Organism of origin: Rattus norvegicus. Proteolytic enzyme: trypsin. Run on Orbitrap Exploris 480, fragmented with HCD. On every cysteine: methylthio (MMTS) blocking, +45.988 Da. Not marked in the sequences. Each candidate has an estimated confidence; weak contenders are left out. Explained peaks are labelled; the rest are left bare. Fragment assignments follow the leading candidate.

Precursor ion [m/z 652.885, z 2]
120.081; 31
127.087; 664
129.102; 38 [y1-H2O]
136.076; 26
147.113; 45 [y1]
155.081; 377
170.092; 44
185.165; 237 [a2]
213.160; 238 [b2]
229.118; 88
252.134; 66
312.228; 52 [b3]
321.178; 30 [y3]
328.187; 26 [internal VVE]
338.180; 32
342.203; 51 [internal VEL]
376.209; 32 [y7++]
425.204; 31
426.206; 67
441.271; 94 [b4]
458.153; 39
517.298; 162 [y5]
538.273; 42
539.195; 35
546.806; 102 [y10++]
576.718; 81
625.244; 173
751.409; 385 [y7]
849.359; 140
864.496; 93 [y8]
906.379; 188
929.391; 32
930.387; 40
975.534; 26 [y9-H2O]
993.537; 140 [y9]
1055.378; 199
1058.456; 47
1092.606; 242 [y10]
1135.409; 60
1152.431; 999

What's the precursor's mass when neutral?
1303.755 Da, obtained as 2 × (m/z − 1.00728).

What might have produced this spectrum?
LVVELPHPVSSK
Match probability: 99%
Other contenders: none
Apparently also in the isolation window: GPPCGPVNCNEK (2+), giving 155.081 = b2; 252.134 = b3; 458.153 = b5; 539.195 = y4; 849.359 = y7; 906.379 = y8; 1055.378 = y9; 1152.431 = y10